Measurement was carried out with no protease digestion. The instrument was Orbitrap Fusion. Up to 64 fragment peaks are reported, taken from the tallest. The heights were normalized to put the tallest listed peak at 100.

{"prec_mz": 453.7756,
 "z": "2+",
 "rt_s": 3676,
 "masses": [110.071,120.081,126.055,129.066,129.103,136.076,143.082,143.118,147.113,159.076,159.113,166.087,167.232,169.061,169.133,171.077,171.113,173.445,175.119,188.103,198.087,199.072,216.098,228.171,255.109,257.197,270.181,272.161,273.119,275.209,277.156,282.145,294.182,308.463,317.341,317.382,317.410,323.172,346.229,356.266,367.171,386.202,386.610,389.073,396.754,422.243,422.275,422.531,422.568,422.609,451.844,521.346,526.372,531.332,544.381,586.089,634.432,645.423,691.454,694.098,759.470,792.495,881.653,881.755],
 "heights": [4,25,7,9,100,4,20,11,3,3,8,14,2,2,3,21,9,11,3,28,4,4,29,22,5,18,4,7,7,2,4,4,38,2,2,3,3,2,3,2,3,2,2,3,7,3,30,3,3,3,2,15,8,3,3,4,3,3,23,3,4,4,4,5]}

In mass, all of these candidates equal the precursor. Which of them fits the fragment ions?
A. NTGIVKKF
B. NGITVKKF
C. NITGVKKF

A - NTGIVKKF.

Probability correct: 99%
Identified fragments:
mz,ion
120.081,F immonium
143.118,internal GI-CO
159.076,internal TG
166.087,y1
171.113,internal GI
188.103,a2
198.087,b2-H2O
199.072,b2-NH3
216.098,b2
228.171,internal VK
255.109,b3-H2O
257.197,internal KK
270.181,internal GIV
272.161,internal TGI
273.119,b3
277.156,y2-NH3
294.182,y2
346.229,y6^2
356.266,internal VKK
386.202,b4
396.754,y7^2
422.275,y3
521.346,y4
634.432,y5
691.454,y6
792.495,y7